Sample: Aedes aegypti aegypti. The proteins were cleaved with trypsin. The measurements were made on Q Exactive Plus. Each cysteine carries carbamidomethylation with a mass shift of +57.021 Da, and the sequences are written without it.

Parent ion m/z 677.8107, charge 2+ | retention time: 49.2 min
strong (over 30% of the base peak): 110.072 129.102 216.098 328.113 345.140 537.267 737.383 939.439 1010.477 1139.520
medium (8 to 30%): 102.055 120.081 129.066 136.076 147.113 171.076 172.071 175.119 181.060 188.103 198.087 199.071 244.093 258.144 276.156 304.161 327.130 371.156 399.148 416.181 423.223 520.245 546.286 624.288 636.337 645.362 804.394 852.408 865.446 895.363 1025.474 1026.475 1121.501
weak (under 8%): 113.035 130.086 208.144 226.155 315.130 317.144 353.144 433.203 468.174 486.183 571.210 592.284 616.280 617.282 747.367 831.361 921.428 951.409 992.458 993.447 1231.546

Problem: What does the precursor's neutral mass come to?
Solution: 1353.607 Da, the result of (m/z minus 1.00728) times 2.

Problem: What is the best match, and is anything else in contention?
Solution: TNEASDTVNFEK
Est. probability: 0.99

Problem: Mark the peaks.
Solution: 102.055 -> E immonium, 120.081 -> F immonium, 129.102 -> y1-H2O, 130.086 -> y1-NH3, 147.113 -> y1, 188.103 -> a2, 198.087 -> b2-H2O, 199.071 -> b2-NH3, 216.098 -> b2, 244.093 -> NE internal, 258.144 -> y2-H2O, 276.156 -> y2, 315.130 -> NEA internal, 317.144 -> a3, 327.130 -> b3-H2O, 328.113 -> b3-NH3, 345.140 -> b3, 399.148 -> b4-NH3, 416.181 -> b4, 423.223 -> y3, 486.183 -> b5-NH3, 520.245 -> y4-NH3, 537.267 -> y4, 636.337 -> y5, 737.383 -> y6, 852.408 -> y7, 921.428 -> y8-H2O, 939.439 -> y8, 992.458 -> y9-H2O, 993.447 -> y9-NH3, 1010.477 -> y9, 1121.501 -> y10-H2O, 1139.520 -> y10

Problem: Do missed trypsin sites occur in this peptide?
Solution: None present.

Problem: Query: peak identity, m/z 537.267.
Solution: Assignment for m/z 537.267: y4, i.e. the last 4 residues (NFEK), charge 1+.

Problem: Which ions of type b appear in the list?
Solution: b2, b3 and b4.

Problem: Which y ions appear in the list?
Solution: y1, y2, y3, y4, y5, y6, y7, y8, y9 and y10.